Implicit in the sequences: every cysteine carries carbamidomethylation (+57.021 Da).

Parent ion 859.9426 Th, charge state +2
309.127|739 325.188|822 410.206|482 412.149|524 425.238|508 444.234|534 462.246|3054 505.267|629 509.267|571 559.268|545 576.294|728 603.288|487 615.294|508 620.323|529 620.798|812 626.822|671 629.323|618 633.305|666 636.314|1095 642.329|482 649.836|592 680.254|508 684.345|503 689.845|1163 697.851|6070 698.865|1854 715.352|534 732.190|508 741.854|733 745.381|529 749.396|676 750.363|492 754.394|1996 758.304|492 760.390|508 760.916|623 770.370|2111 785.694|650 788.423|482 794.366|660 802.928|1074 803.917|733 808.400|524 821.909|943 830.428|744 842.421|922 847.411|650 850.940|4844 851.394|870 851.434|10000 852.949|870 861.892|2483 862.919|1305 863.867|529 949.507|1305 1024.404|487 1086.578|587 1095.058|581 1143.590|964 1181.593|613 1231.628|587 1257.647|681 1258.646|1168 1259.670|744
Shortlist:
- NPIHNGHSLLMQTTR - confident, 99%
Calculated monoisotopic mass: 1717.8682 Da | Precursor mass error: +1.4 ppm | Backbone bonds with an ion: 10 of 14 | Order not shown by the fragments: S8-L9, Q12-R15
Matched peaks:
309.127|739[?] 325.188|822[b3+] 410.206|482[?] 412.149|524[?] 425.238|508[?] 444.234|534[b4-H2O+] 462.246|3054[b4+] 505.267|629[y4+] 509.267|571[?] 559.268|545[b5-NH3+] 576.294|728[b5+] 603.288|487[?] 615.294|508[b6-H2O+] 620.323|529[y11-H2O++] 620.798|812[y11-NH3++] 626.822|671[?] 629.323|618[y11++] 633.305|666[b6+] 636.314|1095[y5+] 642.329|482[?] 649.836|592[?] 680.254|508[?] 684.345|503[?] 689.845|1163[?] 697.851|6070[y12++] 698.865|1854[?] 715.352|534[?] 732.190|508[?] 741.854|733[?] 745.381|529[y13-H2O++] 749.396|676[y6+] 750.363|492[?] 754.394|1996[y13++] 758.304|492[?] 760.390|508[?] 760.916|623[?] 770.370|2111[b7+] 785.694|650[?] 788.423|482[?] 794.366|660[?] 802.928|1074[y14++] 803.917|733[?] 808.400|524[?] 821.909|943[?] 830.428|744[?] 842.421|922[?] 847.411|650[?] 850.940|4844[parent-H2O++] 851.394|870[?] 851.434|10000[parent-NH3++] 852.949|870[?] 861.892|2483[?] 862.919|1305[?] 863.867|529[?] 949.507|1305[y8+] 1024.404|487[?] 1086.578|587[y9+] 1095.058|581[?] 1143.590|964[y10+] 1181.593|613[?] 1231.628|587[?] 1257.647|681[y11+] 1258.646|1168[?] 1259.670|744[?]

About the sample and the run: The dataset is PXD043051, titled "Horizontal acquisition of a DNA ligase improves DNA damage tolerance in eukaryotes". Sample from Adineta vaga. Sample conditions: material: whole animal soluble protein extract. For digestion, trypsin was used. The instrument in this experiment was timsTOF Pro.